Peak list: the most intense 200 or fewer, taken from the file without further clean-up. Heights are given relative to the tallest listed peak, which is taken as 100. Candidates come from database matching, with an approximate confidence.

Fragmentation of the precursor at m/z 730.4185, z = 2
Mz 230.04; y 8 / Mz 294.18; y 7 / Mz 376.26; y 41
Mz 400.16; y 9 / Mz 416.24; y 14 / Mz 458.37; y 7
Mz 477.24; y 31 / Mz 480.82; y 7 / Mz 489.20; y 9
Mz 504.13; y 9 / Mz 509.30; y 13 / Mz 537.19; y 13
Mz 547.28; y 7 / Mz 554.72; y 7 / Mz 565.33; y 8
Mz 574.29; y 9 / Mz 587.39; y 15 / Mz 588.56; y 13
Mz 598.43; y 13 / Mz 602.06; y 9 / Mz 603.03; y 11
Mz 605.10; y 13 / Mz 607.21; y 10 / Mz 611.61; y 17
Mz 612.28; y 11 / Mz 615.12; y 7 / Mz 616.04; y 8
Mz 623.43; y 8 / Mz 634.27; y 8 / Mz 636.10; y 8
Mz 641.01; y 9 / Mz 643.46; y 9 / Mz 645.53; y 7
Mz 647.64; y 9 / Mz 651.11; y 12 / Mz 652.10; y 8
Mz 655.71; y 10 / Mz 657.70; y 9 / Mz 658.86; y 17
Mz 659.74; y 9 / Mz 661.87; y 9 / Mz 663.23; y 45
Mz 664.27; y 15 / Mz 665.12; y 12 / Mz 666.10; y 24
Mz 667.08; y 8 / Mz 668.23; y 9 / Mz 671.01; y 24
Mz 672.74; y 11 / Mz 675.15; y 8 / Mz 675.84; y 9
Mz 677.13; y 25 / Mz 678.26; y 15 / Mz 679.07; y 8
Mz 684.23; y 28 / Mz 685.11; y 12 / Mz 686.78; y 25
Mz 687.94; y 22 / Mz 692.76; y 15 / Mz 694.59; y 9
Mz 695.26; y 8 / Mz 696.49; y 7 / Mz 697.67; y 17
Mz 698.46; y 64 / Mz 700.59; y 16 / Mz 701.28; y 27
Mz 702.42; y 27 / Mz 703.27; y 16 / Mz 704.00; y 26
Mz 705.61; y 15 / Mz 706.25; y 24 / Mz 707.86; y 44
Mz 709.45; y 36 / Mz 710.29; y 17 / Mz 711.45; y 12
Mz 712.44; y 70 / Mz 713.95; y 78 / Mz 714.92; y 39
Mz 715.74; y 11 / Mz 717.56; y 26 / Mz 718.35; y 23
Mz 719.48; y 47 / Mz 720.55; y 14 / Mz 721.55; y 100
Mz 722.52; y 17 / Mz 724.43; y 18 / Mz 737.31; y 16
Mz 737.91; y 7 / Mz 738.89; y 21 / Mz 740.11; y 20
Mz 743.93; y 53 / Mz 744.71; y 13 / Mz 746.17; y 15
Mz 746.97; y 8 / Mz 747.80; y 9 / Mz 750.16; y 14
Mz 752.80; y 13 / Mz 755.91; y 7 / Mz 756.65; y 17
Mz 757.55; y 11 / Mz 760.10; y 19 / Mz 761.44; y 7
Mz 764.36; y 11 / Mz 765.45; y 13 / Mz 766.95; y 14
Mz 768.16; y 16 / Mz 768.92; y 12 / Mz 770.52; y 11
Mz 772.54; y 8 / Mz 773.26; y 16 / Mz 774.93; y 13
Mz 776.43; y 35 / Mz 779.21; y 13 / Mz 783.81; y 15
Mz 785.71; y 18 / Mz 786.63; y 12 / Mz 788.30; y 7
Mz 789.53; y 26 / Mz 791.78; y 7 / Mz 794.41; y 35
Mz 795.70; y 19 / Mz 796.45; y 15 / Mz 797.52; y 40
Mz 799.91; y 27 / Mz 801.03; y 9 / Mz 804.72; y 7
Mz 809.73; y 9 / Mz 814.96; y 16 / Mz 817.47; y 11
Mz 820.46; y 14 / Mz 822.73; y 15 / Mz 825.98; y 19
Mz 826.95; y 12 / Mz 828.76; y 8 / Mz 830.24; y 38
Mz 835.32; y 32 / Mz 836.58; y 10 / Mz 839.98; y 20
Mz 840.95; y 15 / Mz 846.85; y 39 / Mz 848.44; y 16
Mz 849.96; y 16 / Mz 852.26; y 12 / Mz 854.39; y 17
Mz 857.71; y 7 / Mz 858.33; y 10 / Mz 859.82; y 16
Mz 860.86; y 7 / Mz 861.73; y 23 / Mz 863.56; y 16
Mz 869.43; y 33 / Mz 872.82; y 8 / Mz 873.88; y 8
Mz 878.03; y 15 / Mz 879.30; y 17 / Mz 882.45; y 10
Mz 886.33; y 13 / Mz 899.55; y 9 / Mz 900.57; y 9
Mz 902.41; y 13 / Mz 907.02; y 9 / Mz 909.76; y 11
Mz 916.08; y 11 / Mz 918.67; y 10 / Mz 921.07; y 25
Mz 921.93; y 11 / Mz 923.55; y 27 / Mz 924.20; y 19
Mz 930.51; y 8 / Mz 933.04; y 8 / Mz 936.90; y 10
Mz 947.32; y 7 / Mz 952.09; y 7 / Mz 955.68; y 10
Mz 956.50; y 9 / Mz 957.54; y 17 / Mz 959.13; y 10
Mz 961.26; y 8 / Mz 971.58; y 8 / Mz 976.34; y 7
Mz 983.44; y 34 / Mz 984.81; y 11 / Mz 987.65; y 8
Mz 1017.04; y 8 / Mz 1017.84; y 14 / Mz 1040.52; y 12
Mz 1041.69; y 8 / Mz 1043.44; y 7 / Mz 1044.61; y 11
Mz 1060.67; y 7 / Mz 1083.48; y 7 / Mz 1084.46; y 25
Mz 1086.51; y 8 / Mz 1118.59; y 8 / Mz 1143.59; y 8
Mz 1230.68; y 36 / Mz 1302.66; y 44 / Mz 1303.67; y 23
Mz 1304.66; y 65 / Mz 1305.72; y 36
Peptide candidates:
#1 (tmt)-SGYFLWTK(tmt) 90%
Mass error: -3.6 ppm
Share of listed intensity explained: 14%
Bonds covered: 7 of 7
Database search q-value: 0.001
Protein match: C-myc promoter-binding protein (DENND4A, Q7Z401)
Position in protein: 866-873
Species: Homo sapiens
Observed mass: 1458.822 Da
Stretches of unproven order: none
Identified fragments: y1 376.26, y2 477.24, a3 509.30, b3 537.19, y3 663.23, y3 M+1 664.27, b4 684.23, b4 M+1 685.11, precursor-H2O^2 721.55, y4 776.43, b5 797.52, y5 923.55, b6 983.44, b7 1084.46, y6 1086.51, y7 1143.59

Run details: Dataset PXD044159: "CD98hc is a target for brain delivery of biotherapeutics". The sample is from Homo sapiens. For digestion, trypsin was used. Spectra were recorded on Orbitrap Fusion using CID fragmentation. The fragment scans are low resolution (about ±0.5 m/z).